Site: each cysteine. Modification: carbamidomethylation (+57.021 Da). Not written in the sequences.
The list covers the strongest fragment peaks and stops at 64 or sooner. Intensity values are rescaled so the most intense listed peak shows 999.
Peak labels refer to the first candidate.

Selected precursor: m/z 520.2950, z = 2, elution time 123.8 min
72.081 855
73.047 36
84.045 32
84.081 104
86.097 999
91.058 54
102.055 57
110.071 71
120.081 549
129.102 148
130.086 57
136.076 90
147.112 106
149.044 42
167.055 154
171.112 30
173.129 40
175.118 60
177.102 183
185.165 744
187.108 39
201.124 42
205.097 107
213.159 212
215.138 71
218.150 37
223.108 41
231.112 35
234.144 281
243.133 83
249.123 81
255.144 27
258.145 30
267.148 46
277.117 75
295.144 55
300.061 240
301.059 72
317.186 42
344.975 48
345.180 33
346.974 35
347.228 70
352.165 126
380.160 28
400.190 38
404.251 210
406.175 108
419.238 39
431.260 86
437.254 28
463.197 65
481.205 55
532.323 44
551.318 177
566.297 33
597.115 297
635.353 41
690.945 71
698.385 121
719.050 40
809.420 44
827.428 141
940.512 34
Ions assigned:
147.112  y1 +K
234.144  y2 +S
347.228  y3 +L
404.251  y4 +G
551.318  y5 +F
698.385  y6 +F
827.428  y7 +E
940.512  y8 +L
213.159  b2 +VL
129.102  y1-H2O
130.086  y1-NH3
809.420  y7-H2O
185.165  a2
171.112  int(GL)
173.129  int(LS-CO)
177.102  int(FG-CO)
201.124  int(LS)
205.097  int(FG)
215.138  int(LE-CO)
243.133  int(LE)
249.123  int(EF-CO)
258.145  int(GLS)
267.148  int(FF-CO)
277.117  int(EF)
295.144  int(FF)
352.165  int(FFG)
481.205  int(EFFG)
72.081  imm(V)
84.045  imm(E-H2O)
84.081  imm(K-NH3)
86.097  imm(L/I)
102.055  imm(E)
120.081  imm(F)
Best hit: VLEFFGLSK
Estimated confidence: very high
Next best: none
Modified residues: none
Formula: C51H78N10O13
Precursor error: +0.4 ppm
Bond coverage: 8 of 8
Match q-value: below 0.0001
Order taken from the database: none

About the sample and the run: Sample: Schistosoma mansoni. Sample details: material: male head; time: adult, 45 days after mouse infection; sex: male. Digestion enzyme: trypsin.